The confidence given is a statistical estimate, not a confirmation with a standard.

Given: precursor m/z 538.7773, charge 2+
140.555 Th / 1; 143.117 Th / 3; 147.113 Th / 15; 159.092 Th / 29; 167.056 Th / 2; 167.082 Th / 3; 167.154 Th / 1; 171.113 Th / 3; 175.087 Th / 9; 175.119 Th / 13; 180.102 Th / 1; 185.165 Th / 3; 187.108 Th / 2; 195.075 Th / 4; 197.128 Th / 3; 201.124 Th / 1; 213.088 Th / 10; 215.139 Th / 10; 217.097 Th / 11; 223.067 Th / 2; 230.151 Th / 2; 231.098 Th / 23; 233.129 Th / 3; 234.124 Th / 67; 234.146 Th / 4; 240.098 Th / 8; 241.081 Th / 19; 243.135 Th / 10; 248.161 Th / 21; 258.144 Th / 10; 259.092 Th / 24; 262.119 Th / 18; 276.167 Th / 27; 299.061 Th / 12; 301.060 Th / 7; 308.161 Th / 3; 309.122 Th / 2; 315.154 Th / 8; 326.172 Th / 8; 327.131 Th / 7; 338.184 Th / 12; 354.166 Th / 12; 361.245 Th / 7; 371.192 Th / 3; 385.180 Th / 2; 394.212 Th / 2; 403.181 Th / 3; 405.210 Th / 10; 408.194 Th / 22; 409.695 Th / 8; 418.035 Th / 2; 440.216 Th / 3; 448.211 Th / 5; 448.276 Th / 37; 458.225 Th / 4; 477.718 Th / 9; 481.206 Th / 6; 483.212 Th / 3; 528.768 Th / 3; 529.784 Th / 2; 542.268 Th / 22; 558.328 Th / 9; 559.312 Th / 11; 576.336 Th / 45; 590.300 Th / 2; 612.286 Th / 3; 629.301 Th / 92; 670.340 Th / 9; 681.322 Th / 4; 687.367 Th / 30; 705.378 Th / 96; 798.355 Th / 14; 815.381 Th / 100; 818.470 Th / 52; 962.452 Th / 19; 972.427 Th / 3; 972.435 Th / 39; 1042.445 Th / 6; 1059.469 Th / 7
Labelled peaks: y1 147.113, y2-H2O 230.151, a2 231.098, b2-H2O 241.081, y2 248.161, b2 259.092, b3-H2O 354.166, y3 361.245, int IEQ 371.192, y4 448.276, int IEQS 458.225, b4-H2O 483.212, y5-H2O 558.328, y5-NH3 559.312, y5 576.336, y6-H2O 687.367, y6 705.378, y7 818.470
Peptide: EEIEQSLTK
Probability: 99%
Not ruled out: n/a
Modifications: none; Explained intensity: 37%; Backbone bonds with an ion: 7 of 8; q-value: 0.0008; Source protein: E3 ubiquitin/ISG15 ligase TRIM25 (TRIM25, Q14258); Residues: 293-301; Observed mass: 1075.540 Da

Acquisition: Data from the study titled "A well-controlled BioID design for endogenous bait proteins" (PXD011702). Organism: Homo sapiens. The sample: strain: HCT116; material: cells; treatment: doxorubicin and biotin; dose: doxorubicin 1 µM; biotin 50 µM; time: 24 h; medium: McCoy's 5A with dialyzed FBS; extract: streptavidin enrichment of biotinylated proteins. Digested with trypsin. Data acquired on Q Exactive. Where isotope peaks gave a fragment's charge, it was converted to its singly charged m/z.